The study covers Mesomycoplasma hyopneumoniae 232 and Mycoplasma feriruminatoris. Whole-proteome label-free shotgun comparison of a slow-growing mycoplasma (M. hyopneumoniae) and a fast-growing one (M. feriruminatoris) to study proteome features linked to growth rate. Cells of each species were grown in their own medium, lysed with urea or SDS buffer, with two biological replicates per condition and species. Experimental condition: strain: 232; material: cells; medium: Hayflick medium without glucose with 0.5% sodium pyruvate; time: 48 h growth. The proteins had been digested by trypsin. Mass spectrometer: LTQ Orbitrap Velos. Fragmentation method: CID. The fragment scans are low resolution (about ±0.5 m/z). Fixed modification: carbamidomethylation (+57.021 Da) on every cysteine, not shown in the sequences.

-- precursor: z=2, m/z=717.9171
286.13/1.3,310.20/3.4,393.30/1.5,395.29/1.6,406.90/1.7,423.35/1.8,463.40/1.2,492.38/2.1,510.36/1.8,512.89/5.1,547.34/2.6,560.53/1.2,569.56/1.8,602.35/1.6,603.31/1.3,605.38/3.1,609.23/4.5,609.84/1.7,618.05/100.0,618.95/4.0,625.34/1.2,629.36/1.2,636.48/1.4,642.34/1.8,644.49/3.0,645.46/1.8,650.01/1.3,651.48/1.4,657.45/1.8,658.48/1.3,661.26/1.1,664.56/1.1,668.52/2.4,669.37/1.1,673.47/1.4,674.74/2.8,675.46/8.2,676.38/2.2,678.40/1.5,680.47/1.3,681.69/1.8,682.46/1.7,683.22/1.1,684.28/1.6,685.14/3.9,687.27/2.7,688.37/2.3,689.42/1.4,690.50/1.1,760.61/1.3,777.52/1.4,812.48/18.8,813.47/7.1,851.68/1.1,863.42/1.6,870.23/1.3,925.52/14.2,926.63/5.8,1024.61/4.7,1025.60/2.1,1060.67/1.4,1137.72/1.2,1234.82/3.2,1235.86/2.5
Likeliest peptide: SIPLVIHQQMLR, secure, 99%
Modifications: none; Monoisotopic mass: 1433.8177 Da; Error: +1.4 ppm; Intensity explained: 69%; Backbone bonds with an ion: 7 of 11; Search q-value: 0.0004; Protein match: Uncharacterized protein (mhp493, Q600G2); Location: 1230-1241; Organism: Mesomycoplasma hyopneumoniae
Fragment matches:
- 492.38: b5-H2O
- 512.89: y8 2+
- 547.34: y4
- 605.38: b6-H2O
- 618.05: y10 2+
- 674.74: y11 2+
- 675.46: y5
- 676.38: y5 iso1
- 812.48: y6
- 813.47: y6 iso1
- 925.52: y7
- 926.63: y7 iso1
- 1024.61: y8
- 1025.60: y8 iso1
- 1234.82: y10
- 1235.86: y10 iso1